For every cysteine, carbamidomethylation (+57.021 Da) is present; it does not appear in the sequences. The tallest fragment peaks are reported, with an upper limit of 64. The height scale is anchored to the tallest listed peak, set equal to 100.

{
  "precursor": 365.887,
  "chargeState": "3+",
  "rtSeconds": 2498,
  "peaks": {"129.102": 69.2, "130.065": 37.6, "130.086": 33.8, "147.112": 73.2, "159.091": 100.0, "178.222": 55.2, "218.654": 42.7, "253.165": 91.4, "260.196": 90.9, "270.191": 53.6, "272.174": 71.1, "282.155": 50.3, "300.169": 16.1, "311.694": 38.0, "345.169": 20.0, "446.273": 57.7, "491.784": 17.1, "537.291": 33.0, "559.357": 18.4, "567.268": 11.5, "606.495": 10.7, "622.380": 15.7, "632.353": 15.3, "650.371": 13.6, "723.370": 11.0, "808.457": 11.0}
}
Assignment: IRPPWWLK
Confidence: 99%
PTMs: none | Monoisotopic mass: 1094.6389 Da | Order taken from the database: none
Ion assignments: y1-H2O+ = 129.102, y1-NH3+ = 130.086, y1+ = 147.112, W immonium = 159.091, b2-NH3+ = 253.165, y2+ = 260.196, b2+ = 270.191, int WL-CO = 272.174, int WL = 300.169, y3+ = 446.273, y7++ = 491.784, int RPPW = 537.291, int PPWW = 567.268, a5+ = 622.380, y4+ = 632.353, b5+ = 650.371

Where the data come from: organism=Mycolicibacterium smegmatis. Conditions of this sample: material: cells; genotype: ApeB-FLAG; treatment: anhydrotetracycline induction; dose: 10 ng/mL anhydrotetracycline; time: stationary phase (24 h); medium: Middlebrook 7H9 with 0.2% glycerol and 0.05% Tween 80; extract: anti-FLAG immunoprecipitation eluate. The peptides come from proteins digested with trypsin. The instrument in this experiment was Orbitrap Fusion Lumos; ions were fragmented by HCD.